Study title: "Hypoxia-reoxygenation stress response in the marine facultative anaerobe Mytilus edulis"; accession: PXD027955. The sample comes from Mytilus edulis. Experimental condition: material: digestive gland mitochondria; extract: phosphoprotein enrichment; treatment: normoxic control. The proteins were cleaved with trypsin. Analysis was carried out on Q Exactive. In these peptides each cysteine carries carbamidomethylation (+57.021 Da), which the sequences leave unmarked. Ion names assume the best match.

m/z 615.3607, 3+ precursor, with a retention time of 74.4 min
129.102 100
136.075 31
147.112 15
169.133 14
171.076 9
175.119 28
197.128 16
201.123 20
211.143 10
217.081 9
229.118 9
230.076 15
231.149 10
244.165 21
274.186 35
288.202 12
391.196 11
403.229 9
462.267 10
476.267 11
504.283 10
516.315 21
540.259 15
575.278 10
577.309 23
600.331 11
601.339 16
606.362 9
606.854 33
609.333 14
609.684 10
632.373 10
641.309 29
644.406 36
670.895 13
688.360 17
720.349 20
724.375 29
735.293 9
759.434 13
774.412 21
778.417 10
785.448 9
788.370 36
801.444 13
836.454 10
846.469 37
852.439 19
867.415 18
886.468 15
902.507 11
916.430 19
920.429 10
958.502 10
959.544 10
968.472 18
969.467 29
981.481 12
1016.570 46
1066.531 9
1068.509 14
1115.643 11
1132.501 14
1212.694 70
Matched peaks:
y1: 175.119
y2: 274.186
y3: 403.229
y4: 516.315
y5: 644.406
y6: 759.434
y7: 846.469
y8: 959.544
y9: 1016.570
y10: 1115.643
y11: 1212.694
y11++: 606.854
y12++: 670.895
b3: 391.196
b4: 504.283
b5: 632.373
p-NH3+++: 609.684
Sequence: KFDIKPVGLSDKLEVR 0.99
Molecular formula: C84H142N22O24; Precursor error: +1.9 ppm; Cleavages seen: 13 of 15; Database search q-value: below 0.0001; Protein's organism: Mytilus edulis; Precursor neutral mass: 1843.060 Da
Apparently also in the isolation window: VSEQFTAM[Oxidation]FR (2+, m/z 616.29): y4 540.259, y5 641.309, y6 788.370, y7 916.430, y9 1132.501